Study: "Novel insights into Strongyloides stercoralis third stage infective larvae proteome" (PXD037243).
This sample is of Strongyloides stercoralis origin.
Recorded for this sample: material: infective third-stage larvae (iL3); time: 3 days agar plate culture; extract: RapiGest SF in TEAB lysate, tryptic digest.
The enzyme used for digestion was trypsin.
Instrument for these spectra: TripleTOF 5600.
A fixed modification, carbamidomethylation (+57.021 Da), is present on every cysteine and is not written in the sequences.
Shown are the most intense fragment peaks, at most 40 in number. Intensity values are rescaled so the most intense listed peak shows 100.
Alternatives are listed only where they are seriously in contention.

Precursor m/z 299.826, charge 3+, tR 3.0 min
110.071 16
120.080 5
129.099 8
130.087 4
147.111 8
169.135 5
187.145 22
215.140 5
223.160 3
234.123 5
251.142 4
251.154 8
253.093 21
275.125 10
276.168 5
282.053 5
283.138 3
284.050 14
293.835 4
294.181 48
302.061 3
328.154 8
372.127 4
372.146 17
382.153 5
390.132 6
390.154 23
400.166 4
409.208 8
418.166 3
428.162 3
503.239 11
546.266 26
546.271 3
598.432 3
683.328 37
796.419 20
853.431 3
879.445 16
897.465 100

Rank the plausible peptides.
- TLHHDFK, firm, 99%

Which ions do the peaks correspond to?
110.07: H immonium, 120.08: F immonium, 130.09: y1-NH3, 147.11: y1, 187.15: a2, 215.14: b2, 294.18: y2, 390.15: int. HHD, 409.21: y3, 503.24: int. LHHD, 546.27: y4, 683.33: y5, 796.42: y6

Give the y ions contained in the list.
y1, y2, y3, y4, y5 and y6.

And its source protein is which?
Myosin-3 (A0AAF5I395), residues 733 to 739 (shared; other genes: 1).